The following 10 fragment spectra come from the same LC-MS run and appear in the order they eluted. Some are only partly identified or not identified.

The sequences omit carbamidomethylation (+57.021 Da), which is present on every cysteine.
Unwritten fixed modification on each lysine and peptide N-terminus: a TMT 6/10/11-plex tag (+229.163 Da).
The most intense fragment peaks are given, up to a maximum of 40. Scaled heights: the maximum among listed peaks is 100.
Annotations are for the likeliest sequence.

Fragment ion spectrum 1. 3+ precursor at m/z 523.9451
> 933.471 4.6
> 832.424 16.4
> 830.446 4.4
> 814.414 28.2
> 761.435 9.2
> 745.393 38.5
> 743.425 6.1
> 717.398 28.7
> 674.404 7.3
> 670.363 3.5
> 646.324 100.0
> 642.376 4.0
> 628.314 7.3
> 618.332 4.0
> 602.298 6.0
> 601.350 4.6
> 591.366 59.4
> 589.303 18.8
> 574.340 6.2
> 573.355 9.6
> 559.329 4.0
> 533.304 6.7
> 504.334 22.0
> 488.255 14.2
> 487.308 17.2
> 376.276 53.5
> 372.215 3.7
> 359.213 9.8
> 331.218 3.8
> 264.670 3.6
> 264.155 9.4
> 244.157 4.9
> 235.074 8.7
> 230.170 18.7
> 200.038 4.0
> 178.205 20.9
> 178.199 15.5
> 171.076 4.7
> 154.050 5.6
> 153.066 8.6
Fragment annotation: 646.324 b4, 591.366 y3, 376.276 y1, 745.393 b5, 717.398 a5, 814.414 b6-18, 504.334 y2, 589.303 b3, 230.170 whole tag, 487.308 y2-17, 832.424 b6, 488.255 b2, 359.213 b1, 573.355 y3-18, 761.435 y5-64, 235.074 internal SM(+15.99), 674.404 y4-64, 628.314 b4-18, 574.340 y3-17, 244.157 y2-17^2, 618.332 a4, 331.218 a1
Call: EETGVSM(+15.99)SQK
ID confidence: 99%
Close rivals: none found
Order taken from the database: none

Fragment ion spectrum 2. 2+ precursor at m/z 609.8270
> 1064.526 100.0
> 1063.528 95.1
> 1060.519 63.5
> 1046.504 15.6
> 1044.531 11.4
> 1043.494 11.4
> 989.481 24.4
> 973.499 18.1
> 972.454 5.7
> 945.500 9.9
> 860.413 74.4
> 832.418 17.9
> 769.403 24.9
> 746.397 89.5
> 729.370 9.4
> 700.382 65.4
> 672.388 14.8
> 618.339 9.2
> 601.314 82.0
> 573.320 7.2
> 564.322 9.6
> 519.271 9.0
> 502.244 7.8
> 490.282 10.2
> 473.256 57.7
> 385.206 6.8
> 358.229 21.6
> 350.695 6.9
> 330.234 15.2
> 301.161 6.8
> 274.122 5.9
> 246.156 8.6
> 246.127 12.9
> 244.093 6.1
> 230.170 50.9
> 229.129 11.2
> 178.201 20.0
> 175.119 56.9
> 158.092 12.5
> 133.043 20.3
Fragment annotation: 746.397 y6, 601.314 b3, 860.413 b5, 700.382 b4, 473.256 b2, 175.119 y1, 230.170 whole tag, 358.229 b1, 133.043 immonium C(cam), 973.499 b6, 832.418 a5, 330.234 a1, 672.388 a4, 246.127 internal CI-28, 158.092 y1-17, 1044.531 b7, 229.129 y2-17, 945.500 a6, 729.370 y6-17, 618.339 y5, 519.271 y4, 246.156 y2, 502.244 y4-17, 573.320 a3, 301.161 y5-17^2, 244.093 internal DQ, 274.122 internal CI
Call: QDQVCIAR
ID confidence: 99%
Close rivals: none found
Order taken from the database: none

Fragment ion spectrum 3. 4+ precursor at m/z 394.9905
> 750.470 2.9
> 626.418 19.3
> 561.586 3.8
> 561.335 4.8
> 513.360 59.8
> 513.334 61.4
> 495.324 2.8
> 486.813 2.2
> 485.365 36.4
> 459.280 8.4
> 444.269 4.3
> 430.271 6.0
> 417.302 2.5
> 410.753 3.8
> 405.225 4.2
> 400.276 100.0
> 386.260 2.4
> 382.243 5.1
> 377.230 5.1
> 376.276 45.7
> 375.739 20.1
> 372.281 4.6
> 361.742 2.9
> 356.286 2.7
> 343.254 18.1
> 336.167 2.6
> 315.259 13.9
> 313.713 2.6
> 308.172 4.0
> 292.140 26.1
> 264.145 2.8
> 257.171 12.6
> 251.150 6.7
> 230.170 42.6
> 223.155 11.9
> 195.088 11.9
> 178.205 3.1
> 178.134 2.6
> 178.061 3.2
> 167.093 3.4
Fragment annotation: 400.276 b2, 513.334 y2, 513.360 b3, 376.276 y1, 230.170 whole tag, 485.365 a3, 292.140 internal PGH, 626.418 y3, 343.254 b1, 315.259 a1, 257.171 y2^2, 223.155 internal HI-28, 195.088 internal GH, 459.280 y6^2, 251.150 internal HI, 382.243 y4^2, 372.281 a2, 405.225 internal PGHI, 308.172 internal GHI, 410.753 y5^2, 167.093 internal GH-28, 750.470 b6-64, 495.324 y2-18, 313.713 y3^2
Call: IGIM(+15.99)PGHIHK
ID confidence: 99%
Close rivals: none found
Order taken from the database: none

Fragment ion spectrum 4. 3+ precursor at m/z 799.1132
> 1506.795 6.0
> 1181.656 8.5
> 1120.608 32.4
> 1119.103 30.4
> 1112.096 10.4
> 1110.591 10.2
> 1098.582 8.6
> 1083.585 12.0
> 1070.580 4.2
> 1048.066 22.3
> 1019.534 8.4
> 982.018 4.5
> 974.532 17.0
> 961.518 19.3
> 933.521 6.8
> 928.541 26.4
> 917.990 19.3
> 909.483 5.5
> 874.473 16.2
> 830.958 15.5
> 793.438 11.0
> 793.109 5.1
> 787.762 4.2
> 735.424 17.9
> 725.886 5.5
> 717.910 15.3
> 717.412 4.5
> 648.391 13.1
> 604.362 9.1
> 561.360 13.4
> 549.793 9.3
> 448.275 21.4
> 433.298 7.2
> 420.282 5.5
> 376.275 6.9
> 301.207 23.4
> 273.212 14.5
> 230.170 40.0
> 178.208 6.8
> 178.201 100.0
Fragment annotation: 230.170 whole tag, 928.541 y7, 301.207 b1, 1048.066 y17^2, 448.275 b2, 961.518 b7, 917.990 y15^2, 735.424 b5, 974.532 y16^2, 874.473 y14^2, 830.958 y13^2, 717.910 y11^2, 273.212 a1, 561.360 b3, 648.391 b4, 793.438 prec-17^3, 549.793 b8^2, 604.362 y4, 1098.582 b8, 1181.656 y9-17, 433.298 y2, 376.275 y1, 933.521 a7, 909.483 y15-17^2, 725.886 b11-17^2, 420.282 a2, 793.109 prec-18^3, 717.412 b5-18, 982.018 b16^2, 1070.580 a8
Call: AFLSSPEHVNRPINGNGK
ID confidence: 99%
Close rivals: none found
Order taken from the database: P6-E7, V9-R11, P12-N14, G15-N16

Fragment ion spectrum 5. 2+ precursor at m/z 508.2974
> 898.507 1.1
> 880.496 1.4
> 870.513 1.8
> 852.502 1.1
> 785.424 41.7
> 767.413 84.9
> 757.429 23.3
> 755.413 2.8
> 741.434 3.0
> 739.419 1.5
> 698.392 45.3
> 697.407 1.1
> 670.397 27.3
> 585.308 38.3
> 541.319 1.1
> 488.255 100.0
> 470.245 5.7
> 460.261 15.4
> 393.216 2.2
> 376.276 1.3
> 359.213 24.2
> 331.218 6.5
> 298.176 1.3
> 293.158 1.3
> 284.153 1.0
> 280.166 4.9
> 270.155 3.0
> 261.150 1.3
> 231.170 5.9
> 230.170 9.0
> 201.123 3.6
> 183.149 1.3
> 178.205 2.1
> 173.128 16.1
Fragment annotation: 488.255 b2, 767.413 b5-18, 698.392 b4, 785.424 b5, 585.308 b3, 670.397 a4, 359.213 b1, 757.429 a5, 173.128 internal LS-28, 460.261 a2, 230.170 whole tag, 331.218 a1, 231.170 y2, 470.245 b2-18, 280.166 internal PLS-18, 201.123 internal LS, 870.513 a6, 880.496 b6-18, 298.176 internal PLS, 898.507 b6
Call: EEPLSIV
ID confidence: 99%
Close rivals: none found
Order taken from the database: none

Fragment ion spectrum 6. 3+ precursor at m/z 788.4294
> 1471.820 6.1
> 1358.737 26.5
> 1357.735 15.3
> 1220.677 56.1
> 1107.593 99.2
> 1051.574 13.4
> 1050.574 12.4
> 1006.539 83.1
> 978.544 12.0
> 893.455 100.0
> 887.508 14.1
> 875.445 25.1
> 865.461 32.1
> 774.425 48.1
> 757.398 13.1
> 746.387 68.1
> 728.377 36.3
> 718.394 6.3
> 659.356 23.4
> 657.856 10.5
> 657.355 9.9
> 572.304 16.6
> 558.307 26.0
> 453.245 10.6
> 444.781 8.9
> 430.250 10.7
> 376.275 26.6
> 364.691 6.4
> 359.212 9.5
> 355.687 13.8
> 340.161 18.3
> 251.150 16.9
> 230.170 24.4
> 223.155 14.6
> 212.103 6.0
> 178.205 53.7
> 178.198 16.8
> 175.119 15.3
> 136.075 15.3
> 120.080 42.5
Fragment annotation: 893.455 b6, 1107.593 y9, 1006.539 b7, 746.387 b5, 1220.677 y10, 774.425 y6, 120.080 immonium F, 728.377 b5-18, 865.461 a6, 558.307 b3, 875.445 b6-18, 230.170 whole tag, 659.356 b4, 340.161 internal PNQ, 251.150 internal LH, 572.304 b8^2, 175.119 y1, 1357.735 y11, 136.075 immonium Y, 223.155 internal LH-28, 887.508 y7, 1051.574 y8 M+1, 757.398 y6-17, 1050.574 y8, 978.544 a7, 430.250 b2, 453.245 internal LPNQ, 657.856 b10^2 M+1, 657.355 b10^2, 359.212 b1, 718.394 a5, 212.103 internal PN
Call: EAQTSFLHLGYLPNQLFR
ID confidence: 99%
Close rivals: none found
Order taken from the database: P13-F17

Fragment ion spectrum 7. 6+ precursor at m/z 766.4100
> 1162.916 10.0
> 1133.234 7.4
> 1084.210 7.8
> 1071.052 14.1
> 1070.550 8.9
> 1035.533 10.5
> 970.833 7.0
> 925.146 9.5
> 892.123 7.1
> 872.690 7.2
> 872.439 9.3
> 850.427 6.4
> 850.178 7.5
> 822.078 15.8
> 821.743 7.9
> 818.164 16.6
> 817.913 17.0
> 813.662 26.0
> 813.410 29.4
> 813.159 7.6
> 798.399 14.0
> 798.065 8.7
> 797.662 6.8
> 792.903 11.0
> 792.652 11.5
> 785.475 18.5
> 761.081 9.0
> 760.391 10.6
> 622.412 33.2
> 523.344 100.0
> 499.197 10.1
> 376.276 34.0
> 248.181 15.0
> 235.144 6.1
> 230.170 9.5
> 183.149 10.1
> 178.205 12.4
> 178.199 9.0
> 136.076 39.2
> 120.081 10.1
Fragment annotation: 523.344 y2, 136.076 immonium Y, 376.276 y1, 622.412 y3, 785.475 y4, 822.078 b21^3 M+1, 1071.052 b18^2 M+1, 798.399 b20^3 M+1, 120.081 immonium F, 230.170 whole tag, 1070.550 b18^2, 798.065 b20^3, 821.743 b21^3
Call: VM(+15.99)DHPGNYVEPTIVTGLAHDAPIVHQETFAPILYVFK
ID confidence: 60%
Close rivals: anything else [40%]

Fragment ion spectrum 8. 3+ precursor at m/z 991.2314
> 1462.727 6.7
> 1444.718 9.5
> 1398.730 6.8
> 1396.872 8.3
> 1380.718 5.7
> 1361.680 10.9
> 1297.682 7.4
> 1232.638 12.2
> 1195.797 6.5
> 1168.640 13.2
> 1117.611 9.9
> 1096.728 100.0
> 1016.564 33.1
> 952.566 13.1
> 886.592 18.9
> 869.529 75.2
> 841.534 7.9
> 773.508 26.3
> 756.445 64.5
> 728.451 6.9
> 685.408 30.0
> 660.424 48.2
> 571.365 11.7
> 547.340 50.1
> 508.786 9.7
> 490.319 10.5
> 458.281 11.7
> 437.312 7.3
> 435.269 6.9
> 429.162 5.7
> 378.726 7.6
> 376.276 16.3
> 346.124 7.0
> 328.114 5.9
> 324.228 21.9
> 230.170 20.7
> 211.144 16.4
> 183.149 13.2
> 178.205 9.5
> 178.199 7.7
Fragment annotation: 1096.728 y8, 869.529 b6, 756.445 b5, 547.340 y3, 660.424 y4, 1016.564 b7, 685.408 b4, 773.508 y5, 324.228 internal PIL, 230.170 whole tag, 886.592 y6, 211.144 internal PI, 376.276 y1, 183.149 internal PI-28, 1168.640 b9-64, 952.566 b7-64, 1232.638 b9, 571.365 b3, 458.281 b2, 1361.680 b10, 490.319 y2, 1117.611 b8, 1444.718 b11-18, 1396.872 y11, 841.534 a6, 1297.682 b10-64, 437.312 internal PILI, 346.124 internal TDE, 728.451 a5, 1398.730 b11-64, 1462.727 b11, 1195.797 y9, 328.114 internal TDE-18
Call: VELNALM(+15.99)TDETISNVPILILGNK
ID confidence: 99%
Close rivals: none found
Order taken from the database: V1-E2, S13-N14, P16-I17

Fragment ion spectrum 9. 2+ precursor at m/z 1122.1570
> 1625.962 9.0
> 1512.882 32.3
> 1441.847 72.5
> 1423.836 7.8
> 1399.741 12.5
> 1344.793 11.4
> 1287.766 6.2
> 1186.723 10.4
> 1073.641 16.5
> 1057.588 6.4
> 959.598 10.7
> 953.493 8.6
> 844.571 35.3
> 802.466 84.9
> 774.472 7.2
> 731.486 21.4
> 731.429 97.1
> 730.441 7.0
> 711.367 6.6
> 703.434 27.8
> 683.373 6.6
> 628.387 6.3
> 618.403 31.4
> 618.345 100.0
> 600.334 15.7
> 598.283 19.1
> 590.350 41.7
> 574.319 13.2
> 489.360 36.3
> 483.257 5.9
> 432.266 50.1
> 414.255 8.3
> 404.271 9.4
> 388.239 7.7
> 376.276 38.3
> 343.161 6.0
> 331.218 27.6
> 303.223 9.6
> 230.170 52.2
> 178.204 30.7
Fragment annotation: 618.345 b3, 731.429 b4, 802.466 b5, 1441.847 y11, 230.170 whole tag, 432.266 b2, 590.350 a3, 376.276 y1, 489.360 y2, 844.571 y5, 1512.882 y12, 618.403 y3, 703.434 a4, 331.218 b1, 731.486 y4, 598.283 internal PGTLND, 1073.641 y7, 600.334 b3-18, 1399.741 b11, 1344.793 y10, 959.598 y6, 1186.723 y8, 303.223 a1, 404.271 a2, 1625.962 y13, 414.255 b2-18, 1423.836 y11-18, 774.472 a5, 1057.588 b8, 1287.766 y9, 343.161 internal LND, 483.257 internal PGTLN
Call: TTWIAPGTLNDLLELK
ID confidence: 99%
Close rivals: none found
Order taken from the database: none

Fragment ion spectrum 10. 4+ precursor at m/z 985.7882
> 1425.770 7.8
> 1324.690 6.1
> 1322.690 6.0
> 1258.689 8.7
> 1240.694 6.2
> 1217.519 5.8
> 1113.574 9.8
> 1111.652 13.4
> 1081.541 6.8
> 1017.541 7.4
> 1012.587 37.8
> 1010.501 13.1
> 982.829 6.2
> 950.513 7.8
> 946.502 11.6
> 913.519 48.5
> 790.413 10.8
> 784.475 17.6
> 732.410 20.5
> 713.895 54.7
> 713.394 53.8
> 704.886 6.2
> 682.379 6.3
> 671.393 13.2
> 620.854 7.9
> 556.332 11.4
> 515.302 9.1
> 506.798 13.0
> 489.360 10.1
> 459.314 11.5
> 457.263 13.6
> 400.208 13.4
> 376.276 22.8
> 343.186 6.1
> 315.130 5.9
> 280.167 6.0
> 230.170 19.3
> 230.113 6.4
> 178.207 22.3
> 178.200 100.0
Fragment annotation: 913.519 b7, 1012.587 b8, 376.276 y1, 230.170 whole tag, 784.475 b6, 1111.652 b9, 671.393 b5, 1010.501 y7, 946.502 y7-64, 459.314 y2-64, 790.413 y5-64, 515.302 b3, 1258.689 y10-64, 1425.770 b12, 1017.541 y8-64, 1081.541 y8, 1240.694 b10, 1322.690 y10, 315.130 internal ENA
Call: GLDVGLEVVENALLALQGPTATQVLQAGVTDDM(+15.99)K
ID confidence: 90%
Close rivals: none found
Order taken from the database: G1-D3, V4-G5, N11-A12, L13-V24, L25-Q26, G28-M33

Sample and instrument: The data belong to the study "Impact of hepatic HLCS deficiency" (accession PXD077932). Sample species: Mus musculus. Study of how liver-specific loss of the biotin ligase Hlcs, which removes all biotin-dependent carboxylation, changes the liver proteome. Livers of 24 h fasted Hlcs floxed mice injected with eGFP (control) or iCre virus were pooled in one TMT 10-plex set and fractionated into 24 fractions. Recorded for this sample: run type: fraction series; material: liver; genotype: Hlcs floxed; time: 24 h fasted; tmt mix: eGFP-injected control and iCre-injected Hlcs liver knockout; fraction: 11. enzyme=trypsin. The instrument in this experiment was Orbitrap Fusion Lumos; ions were fragmented by HCD.